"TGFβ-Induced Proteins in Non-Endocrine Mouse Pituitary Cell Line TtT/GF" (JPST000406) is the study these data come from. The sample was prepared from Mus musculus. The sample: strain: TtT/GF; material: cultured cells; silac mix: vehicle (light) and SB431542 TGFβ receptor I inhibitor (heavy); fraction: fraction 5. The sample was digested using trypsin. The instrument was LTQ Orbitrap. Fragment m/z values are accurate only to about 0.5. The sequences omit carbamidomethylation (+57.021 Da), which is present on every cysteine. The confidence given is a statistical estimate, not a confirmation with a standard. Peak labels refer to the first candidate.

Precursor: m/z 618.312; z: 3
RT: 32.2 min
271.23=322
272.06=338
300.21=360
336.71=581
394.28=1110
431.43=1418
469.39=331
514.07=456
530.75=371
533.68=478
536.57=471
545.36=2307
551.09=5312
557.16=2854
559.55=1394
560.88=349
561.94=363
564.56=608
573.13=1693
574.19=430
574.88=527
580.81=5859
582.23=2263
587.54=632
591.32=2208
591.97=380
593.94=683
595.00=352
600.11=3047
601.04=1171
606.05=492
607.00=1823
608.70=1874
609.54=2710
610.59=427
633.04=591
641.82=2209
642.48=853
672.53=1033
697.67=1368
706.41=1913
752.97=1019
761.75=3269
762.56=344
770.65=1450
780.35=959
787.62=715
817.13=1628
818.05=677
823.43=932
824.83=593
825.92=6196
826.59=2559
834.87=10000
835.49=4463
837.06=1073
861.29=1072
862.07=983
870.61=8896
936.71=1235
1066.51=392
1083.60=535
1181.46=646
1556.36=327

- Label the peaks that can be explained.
  431.43 = y3 +HLR[Label:13C(6)]; 559.55 = y4 +Q; 672.53 = y5 +L; 336.71 = y5++; 787.62 = y6 +D; 394.28 = y6++; 573.13 = y9++ +TQE; 641.82 = y10++ +H; 706.41 = y11++ +E; 770.65 = y12++ +Q; 834.87 = y13++ +E; 557.16 = y13+++; 870.61 = y14++ +A; 580.81 = y14+++; 469.39 = b8++; 1066.51 = b9 +E; 533.68 = b9++; 1181.46 = b10 +D; 591.32 = b10++; 780.35 = b13++ +LQH; 837.06 = b14++ +L; 633.04 = y10-H2O++; 825.92 = y13-H2O++; 551.09 = y13-H2O+++; 582.23 = b10-H2O++

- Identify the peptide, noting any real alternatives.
  IAEQEHTQEDLQHLR[Label:13C(6)] (high)

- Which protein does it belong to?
  Microtubule-actin cross-linking factor 1, isoforms 1/2/3/4 (Macf1, Q9QXZ0), residues 1091 to 1105.

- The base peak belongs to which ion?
  At m/z 834.87: y13++, corresponding to the last 13 residues (EQEHTQEDLQHLR), charge 2+.

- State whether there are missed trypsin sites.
  None.

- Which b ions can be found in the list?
  b8, b9, b10, b13 and b14.